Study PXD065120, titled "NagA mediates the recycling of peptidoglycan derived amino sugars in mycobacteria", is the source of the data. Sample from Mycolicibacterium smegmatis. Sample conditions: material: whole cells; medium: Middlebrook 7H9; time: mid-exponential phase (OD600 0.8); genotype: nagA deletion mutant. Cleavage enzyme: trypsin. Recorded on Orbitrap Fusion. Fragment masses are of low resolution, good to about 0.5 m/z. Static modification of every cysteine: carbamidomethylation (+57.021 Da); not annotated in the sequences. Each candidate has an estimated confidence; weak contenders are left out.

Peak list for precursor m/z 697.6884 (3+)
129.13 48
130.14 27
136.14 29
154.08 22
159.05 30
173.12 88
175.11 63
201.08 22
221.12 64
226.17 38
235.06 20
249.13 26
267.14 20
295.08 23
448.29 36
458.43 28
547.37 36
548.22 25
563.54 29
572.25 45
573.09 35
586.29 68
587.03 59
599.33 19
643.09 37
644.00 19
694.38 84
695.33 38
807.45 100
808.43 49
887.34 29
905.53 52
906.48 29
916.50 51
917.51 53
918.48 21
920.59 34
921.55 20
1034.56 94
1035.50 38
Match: EIYRIDDEHLLFVASDR
Certainty: very high, 99%
Molecular formula: C93H143N25O30
Calculated mass: 2090.0433 Da
Precursor error: +0.0 ppm
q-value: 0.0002
Protein's organism: Mycolicibacterium smegmatis
Assignments:
imm Y: 136.14
y1+: 175.11
y4+: 448.29
y5+: 547.37
b9++: 586.29
b10++: 643.09
y6+: 694.38
y6+ iso1: 695.33
y7+: 807.45
y7+ iso1: 808.43
b7+: 905.53
b7+ iso1: 906.48
y8+: 920.59
y8+ iso1: 921.55
b8+: 1034.56
b8+ iso1: 1035.50